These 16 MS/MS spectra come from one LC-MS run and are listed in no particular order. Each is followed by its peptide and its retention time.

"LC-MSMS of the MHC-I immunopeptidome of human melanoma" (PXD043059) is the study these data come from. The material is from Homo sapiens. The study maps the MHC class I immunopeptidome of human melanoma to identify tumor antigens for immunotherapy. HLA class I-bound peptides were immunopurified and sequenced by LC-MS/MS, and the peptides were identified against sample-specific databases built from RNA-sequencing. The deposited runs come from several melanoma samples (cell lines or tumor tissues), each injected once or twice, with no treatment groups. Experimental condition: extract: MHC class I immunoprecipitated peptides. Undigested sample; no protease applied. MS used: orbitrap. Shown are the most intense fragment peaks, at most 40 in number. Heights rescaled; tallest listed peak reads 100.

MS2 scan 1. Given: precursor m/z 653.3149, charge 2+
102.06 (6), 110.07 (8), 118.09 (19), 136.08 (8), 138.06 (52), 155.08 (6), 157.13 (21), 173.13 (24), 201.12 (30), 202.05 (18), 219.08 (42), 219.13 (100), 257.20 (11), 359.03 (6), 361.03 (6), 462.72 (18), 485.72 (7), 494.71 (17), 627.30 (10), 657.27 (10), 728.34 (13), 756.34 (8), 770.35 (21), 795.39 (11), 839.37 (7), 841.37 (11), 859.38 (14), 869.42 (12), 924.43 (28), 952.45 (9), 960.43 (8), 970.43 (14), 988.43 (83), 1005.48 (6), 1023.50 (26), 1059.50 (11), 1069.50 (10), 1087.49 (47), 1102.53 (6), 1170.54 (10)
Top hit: AM[+15.9949]LGTHTMEVTV
Confidence: 99%
Peak annotations:
102.06 6 E immonium
110.07 8 H immonium
118.09 19 y1
136.08 8 ?
138.06 52 ?
155.08 6 b2-CH4SO
157.13 21 ?
173.13 24 ?
201.12 30 y2-H2O
202.05 18 ?
219.08 42 b2
219.13 100 y2
257.20 11 ?
359.03 6 ?
361.03 6 ?
462.72 18 ?
485.72 7 ?
494.71 17 b9++
627.30 10 b6
657.27 10 ?
728.34 13 b7
756.34 8 ?
770.35 21 ?
795.39 11 b8-CH4SO
839.37 7 ?
841.37 11 b8-H2O
859.38 14 b8
869.42 12 ?
924.43 28 b9-CH4SO
952.45 9 ?
960.43 8 a9
970.43 14 ?
988.43 83 b9
1005.48 6 ?
1023.50 26 b10-CH4SO
1059.50 11 a10
1069.50 10 ?
1087.49 47 b10
1102.53 6 ?
1170.54 10 b11-H2O
Eluted at 63.2 min

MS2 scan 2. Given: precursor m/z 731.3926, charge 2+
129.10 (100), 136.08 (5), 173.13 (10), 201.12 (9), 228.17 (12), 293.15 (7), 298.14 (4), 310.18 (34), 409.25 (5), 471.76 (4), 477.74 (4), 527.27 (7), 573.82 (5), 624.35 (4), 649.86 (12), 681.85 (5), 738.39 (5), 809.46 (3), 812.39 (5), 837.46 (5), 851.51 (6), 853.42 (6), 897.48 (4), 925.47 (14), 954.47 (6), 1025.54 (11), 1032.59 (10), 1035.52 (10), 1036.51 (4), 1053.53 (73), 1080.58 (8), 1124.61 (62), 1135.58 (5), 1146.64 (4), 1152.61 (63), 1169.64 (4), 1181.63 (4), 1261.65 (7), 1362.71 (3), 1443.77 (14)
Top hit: VTDNPRELQVKY
Confidence: 99%
Peak annotations:
129.10 100 ?
136.08 5 Y immonium
173.13 10 a2
201.12 9 b2
228.17 12 internal VK
293.15 7 y2-NH3
298.14 4 b3-H2O
310.18 34 y2
409.25 5 y3
471.76 4 ?
477.74 4 ?
527.27 7 b9++
573.82 5 y9++
624.35 4 internal PRELQ
649.86 12 ?
681.85 5 y11++
738.39 5 ?
809.46 3 ?
812.39 5 b7
837.46 5 ?
851.51 6 ?
853.42 6 ?
897.48 4 a8
925.47 14 b8
954.47 6 ?
1025.54 11 a9
1032.59 10 y8
1035.52 10 b9-H2O
1036.51 4 b9-NH3
1053.53 73 b9
1080.58 8 ?
1124.61 62 a10
1135.58 5 b10-NH3
1146.64 4 y9
1152.61 63 b10
1169.64 4 ?
1181.63 4 ?
1261.65 7 y10
1362.71 3 y11
1443.77 14 ?
Eluted at 51.2 min

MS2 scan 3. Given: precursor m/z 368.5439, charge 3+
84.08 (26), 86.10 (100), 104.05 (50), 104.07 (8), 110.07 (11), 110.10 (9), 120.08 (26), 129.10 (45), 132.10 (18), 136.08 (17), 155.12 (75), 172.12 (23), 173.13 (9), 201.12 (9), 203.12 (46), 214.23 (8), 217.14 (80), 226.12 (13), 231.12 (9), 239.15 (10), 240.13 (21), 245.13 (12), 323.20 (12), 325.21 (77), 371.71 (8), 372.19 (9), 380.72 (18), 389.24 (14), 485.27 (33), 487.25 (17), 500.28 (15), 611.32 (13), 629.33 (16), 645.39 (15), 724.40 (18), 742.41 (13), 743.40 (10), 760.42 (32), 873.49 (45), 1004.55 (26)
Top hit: VMLDKQKEL
Confidence: 99%
Peak annotations:
84.08 26 K-NH3 immonium
86.10 100 L/I immonium
104.05 50 M immonium
104.07 8 ?
110.07 11 ?
110.10 9 ?
120.08 26 ?
129.10 45 ?
132.10 18 y1
136.08 17 ?
155.12 75 ?
172.12 23 ?
173.13 9 ?
201.12 9 ?
203.12 46 a2
214.23 8 ?
217.14 80 internal ML-CO
226.12 13 ?
231.12 9 b2
239.15 10 ?
240.13 21 ?
245.13 12 internal ML
323.20 12 y5++
325.21 77 ?
371.71 8 y6-H2O++
372.19 9 internal DKQ
380.72 18 y6++
389.24 14 y3
485.27 33 internal LDKQ
487.25 17 ?
500.28 15 ?
611.32 13 ?
629.33 16 ?
645.39 15 y5
724.40 18 ?
742.41 13 y6-H2O
743.40 10 y6-NH3
760.42 32 y6
873.49 45 ?
1004.55 26 y8
Eluted at 42.7 min

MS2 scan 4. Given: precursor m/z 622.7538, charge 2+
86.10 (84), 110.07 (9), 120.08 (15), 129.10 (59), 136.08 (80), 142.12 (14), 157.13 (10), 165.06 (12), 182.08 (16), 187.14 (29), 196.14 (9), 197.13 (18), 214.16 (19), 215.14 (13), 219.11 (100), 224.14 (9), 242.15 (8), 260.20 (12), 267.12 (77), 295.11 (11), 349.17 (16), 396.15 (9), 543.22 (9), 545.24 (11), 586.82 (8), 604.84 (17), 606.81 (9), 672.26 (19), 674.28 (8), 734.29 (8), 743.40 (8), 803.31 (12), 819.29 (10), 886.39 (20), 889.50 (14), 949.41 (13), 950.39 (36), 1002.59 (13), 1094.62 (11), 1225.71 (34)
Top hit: YMFEEHEM[+15.9949]I
Confidence: 99%
Peak annotations:
86.10 84 L/I immonium
110.07 9 H immonium
120.08 15 F immonium
129.10 59 ?
136.08 80 Y immonium
142.12 14 ?
157.13 10 ?
165.06 12 ?
182.08 16 ?
187.14 29 ?
196.14 9 ?
197.13 18 ?
214.16 19 ?
215.14 13 y2-CH4SO
219.11 100 ?
224.14 9 ?
242.15 8 ?
260.20 12 ?
267.12 77 a2
295.11 11 b2
349.17 16 ?
396.15 9 internal EEH
543.22 9 internal FEEH
545.24 11 y4
586.82 8 ?
604.84 17 ?
606.81 9 ?
672.26 19 ?
674.28 8 y5
734.29 8 ?
743.40 8 ?
803.31 12 ?
819.29 10 ?
886.39 20 y7-CH4SO
889.50 14 ?
949.41 13 ?
950.39 36 y7
1002.59 13 ?
1094.62 11 ?
1225.71 34 ?
Eluted at 64.1 min

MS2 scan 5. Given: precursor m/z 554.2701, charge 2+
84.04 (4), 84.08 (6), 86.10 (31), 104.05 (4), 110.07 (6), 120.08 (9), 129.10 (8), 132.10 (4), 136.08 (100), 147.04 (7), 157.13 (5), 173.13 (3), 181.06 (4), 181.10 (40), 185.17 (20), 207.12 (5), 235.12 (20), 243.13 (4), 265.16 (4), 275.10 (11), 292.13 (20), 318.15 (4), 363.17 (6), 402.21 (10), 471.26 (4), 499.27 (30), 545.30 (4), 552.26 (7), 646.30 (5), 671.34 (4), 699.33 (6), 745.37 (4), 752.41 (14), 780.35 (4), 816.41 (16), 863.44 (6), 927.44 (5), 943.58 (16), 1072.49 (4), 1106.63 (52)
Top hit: YQAVM[+15.9949]PHFV
Confidence: 99%
Peak annotations:
84.04 4 Q-NH3 immonium
84.08 6 ?
86.10 31 ?
104.05 4 M immonium
110.07 6 H immonium
120.08 9 F immonium
129.10 8 ?
132.10 4 ?
136.08 100 Y immonium
147.04 7 ?
157.13 5 ?
173.13 3 ?
181.06 4 ?
181.10 40 ?
185.17 20 ?
207.12 5 internal PH-CO
235.12 20 internal PH
243.13 4 ?
265.16 4 y2
275.10 11 b2-NH3
292.13 20 b2
318.15 4 internal AVM[+15.9949]
363.17 6 b3
402.21 10 y3
471.26 4 ?
499.27 30 y4
545.30 4 ?
552.26 7 ?
646.30 5 y5
671.34 4 ?
699.33 6 ?
745.37 4 y6
752.41 14 y7-CH4SO
780.35 4 ?
816.41 16 y7
863.44 6 ?
927.44 5 y8-NH3
943.58 16 ?
1072.49 4 ?
1106.63 52 ?
Eluted at 62.0 min

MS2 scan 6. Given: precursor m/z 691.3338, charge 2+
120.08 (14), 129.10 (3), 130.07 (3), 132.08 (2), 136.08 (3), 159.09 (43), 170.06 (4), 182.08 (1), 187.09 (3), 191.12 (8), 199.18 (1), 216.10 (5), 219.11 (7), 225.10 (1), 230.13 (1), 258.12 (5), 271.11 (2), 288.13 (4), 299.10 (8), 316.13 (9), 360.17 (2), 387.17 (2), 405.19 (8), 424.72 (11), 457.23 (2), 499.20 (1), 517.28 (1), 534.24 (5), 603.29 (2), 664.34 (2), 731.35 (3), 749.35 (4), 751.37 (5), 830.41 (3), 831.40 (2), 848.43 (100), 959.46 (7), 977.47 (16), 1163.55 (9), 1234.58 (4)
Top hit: FAWEPSFRDQV
Confidence: 99%
Peak annotations:
120.08 14 F immonium
129.10 3 ?
130.07 3 ?
132.08 2 ?
136.08 3 ?
159.09 43 W immonium
170.06 4 ?
182.08 1 ?
187.09 3 ?
191.12 8 a2
199.18 1 ?
216.10 5 ?
219.11 7 b2
225.10 1 ?
230.13 1 internal AW-CO
258.12 5 internal AW
271.11 2 ?
288.13 4 internal WE-CO
299.10 8 ?
316.13 9 internal WE
360.17 2 ?
387.17 2 ?
405.19 8 b3
424.72 11 y7++
457.23 2 ?
499.20 1 ?
517.28 1 y4
534.24 5 b4
603.29 2 internal PSFRD
664.34 2 y5
731.35 3 internal PSFRDQ
749.35 4 ?
751.37 5 y6
830.41 3 y7-H2O
831.40 2 y7-NH3
848.43 100 y7
959.46 7 y8-H2O
977.47 16 y8
1163.55 9 y9
1234.58 4 y10
Eluted at 80.6 min

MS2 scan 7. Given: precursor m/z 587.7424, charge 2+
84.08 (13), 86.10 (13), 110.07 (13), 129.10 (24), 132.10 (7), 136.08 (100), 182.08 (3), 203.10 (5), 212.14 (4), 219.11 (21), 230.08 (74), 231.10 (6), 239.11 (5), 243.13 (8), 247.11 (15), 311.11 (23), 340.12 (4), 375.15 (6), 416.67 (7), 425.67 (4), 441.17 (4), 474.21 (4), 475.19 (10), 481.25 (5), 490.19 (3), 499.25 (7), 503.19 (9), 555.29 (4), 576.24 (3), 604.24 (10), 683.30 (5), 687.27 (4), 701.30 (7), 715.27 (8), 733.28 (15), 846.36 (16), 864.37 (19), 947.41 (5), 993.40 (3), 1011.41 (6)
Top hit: YM[+15.9949]YSDHTEL
Confidence: 99%
Peak annotations:
84.08 13 ?
86.10 13 L/I immonium
110.07 13 H immonium
129.10 24 ?
132.10 7 y1
136.08 100 Y immonium
182.08 3 ?
203.10 5 internal TE-CO
212.14 4 ?
219.11 21 ?
230.08 74 ?
231.10 6 internal TE
239.11 5 internal HT
243.13 8 y2-H2O
247.11 15 b2-CH4SO
311.11 23 b2
340.12 4 internal SDH
375.15 6 ?
416.67 7 ?
425.67 4 ?
441.17 4 internal SDHT
474.21 4 ?
475.19 10 ?
481.25 5 ?
490.19 3 ?
499.25 7 y4
503.19 9 internal YSDH
555.29 4 ?
576.24 3 ?
604.24 10 ?
683.30 5 y6-H2O
687.27 4 ?
701.30 7 y6
715.27 8 ?
733.28 15 ?
846.36 16 y7-H2O
864.37 19 y7
947.41 5 y8-CH4SO
993.40 3 y8-H2O
1011.41 6 y8
Eluted at 49.0 min

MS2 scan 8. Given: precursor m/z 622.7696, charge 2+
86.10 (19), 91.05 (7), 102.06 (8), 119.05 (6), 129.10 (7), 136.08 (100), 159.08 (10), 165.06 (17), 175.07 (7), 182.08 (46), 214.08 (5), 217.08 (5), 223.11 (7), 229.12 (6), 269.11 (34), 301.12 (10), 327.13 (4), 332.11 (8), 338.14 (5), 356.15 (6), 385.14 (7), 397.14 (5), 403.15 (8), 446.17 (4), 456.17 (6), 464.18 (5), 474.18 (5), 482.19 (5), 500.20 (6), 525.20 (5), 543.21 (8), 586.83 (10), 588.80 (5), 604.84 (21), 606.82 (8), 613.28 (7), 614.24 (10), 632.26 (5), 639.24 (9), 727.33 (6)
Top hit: ASEDASALGSSSY
Confidence: 99%
Peak annotations:
86.10 19 L/I immonium
91.05 7 ?
102.06 8 E immonium
119.05 6 ?
129.10 7 ?
136.08 100 Y immonium
159.08 10 b2
165.06 17 ?
175.07 7 internal SS
182.08 46 y1
214.08 5 ?
217.08 5 internal SE
223.11 7 ?
229.12 6 ?
269.11 34 y2
301.12 10 ?
327.13 4 ?
332.11 8 internal SED
338.14 5 y3-H2O
356.15 6 y3
385.14 7 b4-H2O
397.14 5 ?
403.15 8 b4
446.17 4 ?
456.17 6 b5-H2O
464.18 5 ?
474.18 5 b5
482.19 5 y5-H2O
500.20 6 y5
525.20 5 ?
543.21 8 b6-H2O
586.83 10 ?
588.80 5 ?
604.84 21 ?
606.82 8 ?
613.28 7 y6
614.24 10 ?
632.26 5 b7
639.24 9 ?
727.33 6 b8-H2O
Eluted at 50.8 min

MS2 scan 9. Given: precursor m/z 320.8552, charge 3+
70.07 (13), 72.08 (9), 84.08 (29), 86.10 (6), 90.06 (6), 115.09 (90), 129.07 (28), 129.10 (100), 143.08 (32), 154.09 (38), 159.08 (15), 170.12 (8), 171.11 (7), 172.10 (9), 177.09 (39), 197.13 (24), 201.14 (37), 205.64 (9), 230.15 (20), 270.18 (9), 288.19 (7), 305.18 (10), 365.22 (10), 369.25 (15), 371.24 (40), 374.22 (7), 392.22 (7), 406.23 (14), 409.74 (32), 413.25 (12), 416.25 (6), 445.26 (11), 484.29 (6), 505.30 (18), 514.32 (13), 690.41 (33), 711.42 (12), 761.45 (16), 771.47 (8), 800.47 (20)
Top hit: AAGAGKVTKSA
Confidence: 99%
Peak annotations:
70.07 13 ?
72.08 9 V immonium
84.08 29 K-NH3 immonium
86.10 6 ?
90.06 6 y1
115.09 90 a2
129.07 28 internal AG
129.10 100 ?
143.08 32 b2
154.09 38 ?
159.08 15 y2-H2O
170.12 8 ?
171.11 7 ?
172.10 9 ?
177.09 39 y2
197.13 24 ?
201.14 37 ?
205.64 9 ?
230.15 20 internal TK
270.18 9 ?
288.19 7 ?
305.18 10 y3
365.22 10 ?
369.25 15 ?
371.24 40 ?
374.22 7 ?
392.22 7 ?
406.23 14 y4
409.74 32 y9++
413.25 12 ?
416.25 6 internal VTKS
445.26 11 y10++
484.29 6 ?
505.30 18 y5
514.32 13 ?
690.41 33 y7
711.42 12 ?
761.45 16 y8
771.47 8 ?
800.47 20 y9-H2O
Eluted at 16.0 min

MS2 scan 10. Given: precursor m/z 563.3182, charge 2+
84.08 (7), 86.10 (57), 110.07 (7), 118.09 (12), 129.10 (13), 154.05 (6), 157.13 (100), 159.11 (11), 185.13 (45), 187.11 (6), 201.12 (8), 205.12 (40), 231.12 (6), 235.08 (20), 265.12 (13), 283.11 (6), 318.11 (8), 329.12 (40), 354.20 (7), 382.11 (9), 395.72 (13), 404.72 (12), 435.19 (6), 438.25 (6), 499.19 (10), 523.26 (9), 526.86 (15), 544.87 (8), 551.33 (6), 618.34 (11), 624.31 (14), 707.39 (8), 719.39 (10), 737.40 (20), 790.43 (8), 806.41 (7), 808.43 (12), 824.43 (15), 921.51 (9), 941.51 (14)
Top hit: ALADKHATLSV
Confidence: 99%
Peak annotations:
84.08 7 K-NH3 immonium
86.10 57 L/I immonium
110.07 7 H immonium
118.09 12 y1
129.10 13 ?
154.05 6 ?
157.13 100 a2
159.11 11 ?
185.13 45 b2
187.11 6 y2-H2O
201.12 8 internal LS
205.12 40 y2
231.12 6 ?
235.08 20 ?
265.12 13 ?
283.11 6 ?
318.11 8 ?
329.12 40 ?
354.20 7 b7++
382.11 9 ?
395.72 13 b8-H2O++
404.72 12 b8++
435.19 6 ?
438.25 6 ?
499.19 10 ?
523.26 9 ?
526.86 15 ?
544.87 8 ?
551.33 6 ?
618.34 11 b6-H2O
624.31 14 ?
707.39 8 b7
719.39 10 ?
737.40 20 ?
790.43 8 b8-H2O
806.41 7 ?
808.43 12 b8
824.43 15 ?
921.51 9 b9
941.51 14 y9
Eluted at 47.5 min

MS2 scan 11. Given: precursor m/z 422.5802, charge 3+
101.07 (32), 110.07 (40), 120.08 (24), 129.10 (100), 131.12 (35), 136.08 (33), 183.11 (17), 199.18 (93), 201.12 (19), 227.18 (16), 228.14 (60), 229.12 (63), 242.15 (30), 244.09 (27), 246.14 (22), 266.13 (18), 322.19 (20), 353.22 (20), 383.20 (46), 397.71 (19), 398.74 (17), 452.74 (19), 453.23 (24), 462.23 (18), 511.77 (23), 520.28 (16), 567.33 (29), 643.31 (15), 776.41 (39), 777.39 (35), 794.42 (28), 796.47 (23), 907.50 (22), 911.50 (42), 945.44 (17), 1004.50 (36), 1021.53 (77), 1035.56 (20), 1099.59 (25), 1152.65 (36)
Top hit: ILQDTKALHQV
Confidence: 99%
Peak annotations:
101.07 32 Q immonium
110.07 40 H immonium
120.08 24 ?
129.10 100 ?
131.12 35 ?
136.08 33 ?
183.11 17 ?
199.18 93 a2
201.12 19 ?
227.18 16 b2
228.14 60 y2-H2O
229.12 63 y2-NH3
242.15 30 internal LQ
244.09 27 internal QD
246.14 22 y2
266.13 18 internal HQ
322.19 20 internal ALH
353.22 20 ?
383.20 46 y3
397.71 19 ?
398.74 17 y7++
452.74 19 ?
453.23 24 b4-NH3
462.23 18 ?
511.77 23 y9-NH3++
520.28 16 y9++
567.33 29 y5
643.31 15 ?
776.41 39 ?
777.39 35 ?
794.42 28 ?
796.47 23 y7
907.50 22 ?
911.50 42 y8
945.44 17 ?
1004.50 36 ?
1021.53 77 ?
1035.56 20 ?
1099.59 25 ?
1152.65 36 y10
Eluted at 47.7 min

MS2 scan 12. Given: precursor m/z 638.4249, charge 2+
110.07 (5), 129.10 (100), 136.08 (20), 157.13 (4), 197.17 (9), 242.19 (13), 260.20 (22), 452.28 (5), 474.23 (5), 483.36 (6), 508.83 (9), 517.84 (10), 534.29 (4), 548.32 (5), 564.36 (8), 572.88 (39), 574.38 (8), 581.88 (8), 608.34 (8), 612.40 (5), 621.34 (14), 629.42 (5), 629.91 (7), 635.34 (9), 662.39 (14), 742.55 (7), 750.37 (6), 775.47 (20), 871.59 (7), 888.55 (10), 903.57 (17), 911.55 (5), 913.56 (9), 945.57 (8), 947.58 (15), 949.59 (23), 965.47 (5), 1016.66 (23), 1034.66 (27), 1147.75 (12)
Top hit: KLYEKKLLKL
Confidence: 98%
Peak annotations:
110.07 5 ?
129.10 100 ?
136.08 20 Y immonium
157.13 4 ?
197.17 9 ?
242.19 13 b2
260.20 22 y2
452.28 5 b7++
474.23 5 ?
483.36 6 internal KKLL
508.83 9 b8++
517.84 10 y8++
534.29 4 b4
548.32 5 ?
564.36 8 b9-NH3++
572.88 39 b9++
574.38 8 y9++
581.88 8 ?
608.34 8 ?
612.40 5 ?
621.34 14 ?
629.42 5 prec-H2O++
629.91 7 prec-NH3++
635.34 9 ?
662.39 14 b5
742.55 7 y6
750.37 6 ?
775.47 20 ?
871.59 7 y7
888.55 10 ?
903.57 17 b7
911.55 5 ?
913.56 9 ?
945.57 8 ?
947.58 15 ?
949.59 23 ?
965.47 5 ?
1016.66 23 b8
1034.66 27 y8
1147.75 12 y9
Eluted at 47.4 min

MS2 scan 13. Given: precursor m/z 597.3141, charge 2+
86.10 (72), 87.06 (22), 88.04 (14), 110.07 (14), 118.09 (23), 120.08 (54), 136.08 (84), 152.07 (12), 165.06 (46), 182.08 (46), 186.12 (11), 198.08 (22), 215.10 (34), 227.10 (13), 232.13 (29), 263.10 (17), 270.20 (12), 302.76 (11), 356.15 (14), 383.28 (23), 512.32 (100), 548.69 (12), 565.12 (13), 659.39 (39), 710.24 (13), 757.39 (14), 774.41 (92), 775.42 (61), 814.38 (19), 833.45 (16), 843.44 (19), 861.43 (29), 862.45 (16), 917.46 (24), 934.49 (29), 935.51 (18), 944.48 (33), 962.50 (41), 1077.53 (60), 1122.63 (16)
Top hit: RLLEFDSTNV
Confidence: 99%
Peak annotations:
86.10 72 L/I immonium
87.06 22 N immonium
88.04 14 D immonium
110.07 14 ?
118.09 23 y1
120.08 54 F immonium
136.08 84 ?
152.07 12 ?
165.06 46 ?
182.08 46 ?
186.12 11 ?
198.08 22 ?
215.10 34 y2-NH3
227.10 13 ?
232.13 29 y2
263.10 17 internal FD
270.20 12 b2
302.76 11 ?
356.15 14 ?
383.28 23 b3
512.32 100 b4
548.69 12 ?
565.12 13 ?
659.39 39 b5
710.24 13 ?
757.39 14 b6-NH3
774.41 92 b6
775.42 61 ?
814.38 19 ?
833.45 16 a7
843.44 19 b7-H2O
861.43 29 b7
862.45 16 ?
917.46 24 ?
934.49 29 ?
935.51 18 ?
944.48 33 b8-H2O
962.50 41 b8
1077.53 60 ?
1122.63 16 ?
Eluted at 71.4 min

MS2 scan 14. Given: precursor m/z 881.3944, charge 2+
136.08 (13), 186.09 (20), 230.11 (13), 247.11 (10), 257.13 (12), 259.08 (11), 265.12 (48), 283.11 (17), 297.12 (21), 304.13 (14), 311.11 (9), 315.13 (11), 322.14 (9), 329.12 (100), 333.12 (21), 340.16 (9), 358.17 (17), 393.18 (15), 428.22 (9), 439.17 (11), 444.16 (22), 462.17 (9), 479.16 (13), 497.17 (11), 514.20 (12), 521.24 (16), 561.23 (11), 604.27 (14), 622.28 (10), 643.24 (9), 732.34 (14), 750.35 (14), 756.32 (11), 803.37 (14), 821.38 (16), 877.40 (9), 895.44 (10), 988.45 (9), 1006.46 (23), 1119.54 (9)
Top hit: YTGAQTQAGQIEGQM[+15.9949]Y
Confidence: 99%
Peak annotations:
136.08 13 Y immonium
186.09 20 internal GQ
230.11 13 internal QT
247.11 10 b2-H2O
257.13 12 internal GAQ
259.08 11 ?
265.12 48 b2
283.11 17 ?
297.12 21 ?
304.13 14 b3-H2O
311.11 9 y2-H2O
315.13 11 ?
322.14 9 b3
329.12 100 y2
333.12 21 internal GQM[+15.9949]
340.16 9 internal QTQ-H2O
358.17 17 internal QTQ
393.18 15 b4
428.22 9 internal GQIE
439.17 11 y3-H2O
444.16 22 ?
462.17 9 internal EGQM[+15.9949]
479.16 13 ?
497.17 11 y4-NH3
514.20 12 y4
521.24 16 b5
561.23 11 ?
604.27 14 b6-H2O
622.28 10 b6
643.24 9 y5
732.34 14 b7-H2O
750.35 14 b7
756.32 11 y6
803.37 14 b8-H2O
821.38 16 b8
877.40 9 ?
895.44 10 ?
988.45 9 b10-H2O
1006.46 23 b10
1119.54 9 b11
Eluted at 52.8 min

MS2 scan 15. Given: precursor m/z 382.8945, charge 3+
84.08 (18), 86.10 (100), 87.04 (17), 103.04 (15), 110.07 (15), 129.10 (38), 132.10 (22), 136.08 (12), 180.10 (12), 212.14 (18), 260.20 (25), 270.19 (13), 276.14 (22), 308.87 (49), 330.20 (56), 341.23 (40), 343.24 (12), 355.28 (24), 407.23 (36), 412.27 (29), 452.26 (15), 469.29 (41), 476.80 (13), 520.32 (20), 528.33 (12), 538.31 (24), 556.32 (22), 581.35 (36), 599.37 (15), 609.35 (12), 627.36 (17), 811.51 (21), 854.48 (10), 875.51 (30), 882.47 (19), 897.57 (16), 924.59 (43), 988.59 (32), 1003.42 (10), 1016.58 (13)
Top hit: RLAAGSAIM[+15.9949]KL
Confidence: 99%
Peak annotations:
84.08 18 K-NH3 immonium
86.10 100 L/I immonium
87.04 17 ?
103.04 15 ?
110.07 15 ?
129.10 38 ?
132.10 22 y1
136.08 12 ?
180.10 12 ?
212.14 18 ?
260.20 25 y2
270.19 13 b2
276.14 22 internal M[+15.9949]K
308.87 49 ?
330.20 56 ?
341.23 40 b3
343.24 12 y3-CH4SO
355.28 24 ?
407.23 36 y3
412.27 29 b4
452.26 15 ?
469.29 41 b5
476.80 13 ?
520.32 20 y4
528.33 12 a6
538.31 24 b6-H2O
556.32 22 b6
581.35 36 ?
599.37 15 a7
609.35 12 b7-H2O
627.36 17 b7
811.51 21 ?
854.48 10 ?
875.51 30 ?
882.47 19 ?
897.57 16 ?
924.59 43 ?
988.59 32 ?
1003.42 10 ?
1016.58 13 ?
Eluted at 50.7 min

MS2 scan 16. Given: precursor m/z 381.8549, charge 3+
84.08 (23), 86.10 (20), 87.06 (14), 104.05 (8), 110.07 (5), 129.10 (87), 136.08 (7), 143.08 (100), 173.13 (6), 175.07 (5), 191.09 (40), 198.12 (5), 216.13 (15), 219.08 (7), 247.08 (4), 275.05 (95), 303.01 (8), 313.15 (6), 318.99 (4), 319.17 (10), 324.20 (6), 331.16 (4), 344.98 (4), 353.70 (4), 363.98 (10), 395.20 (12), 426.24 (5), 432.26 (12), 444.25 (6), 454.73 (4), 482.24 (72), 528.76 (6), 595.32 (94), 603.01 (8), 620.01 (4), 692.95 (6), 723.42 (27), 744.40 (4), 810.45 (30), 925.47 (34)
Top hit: SMDSKLSGRY
Confidence: 99%
Peak annotations:
84.08 23 K-NH3 immonium
86.10 20 L/I immonium
87.06 14 ?
104.05 8 M immonium
110.07 5 ?
129.10 87 ?
136.08 7 Y immonium
143.08 100 ?
173.13 6 ?
175.07 5 ?
191.09 40 a2
198.12 5 internal SK-H2O
216.13 15 internal SK
219.08 7 b2
247.08 4 internal MD
275.05 95 ?
303.01 8 ?
313.15 6 internal DSK-H2O
318.99 4 ?
319.17 10 ?
324.20 6 ?
331.16 4 internal DSK
344.98 4 ?
353.70 4 y6-NH3++
363.98 10 ?
395.20 12 y3
426.24 5 ?
432.26 12 ?
444.25 6 internal DSKL
454.73 4 y8-NH3++
482.24 72 y4
528.76 6 y9++
595.32 94 y5
603.01 8 ?
620.01 4 ?
692.95 6 ?
723.42 27 y6
744.40 4 ?
810.45 30 y7
925.47 34 y8
Eluted at 38.0 min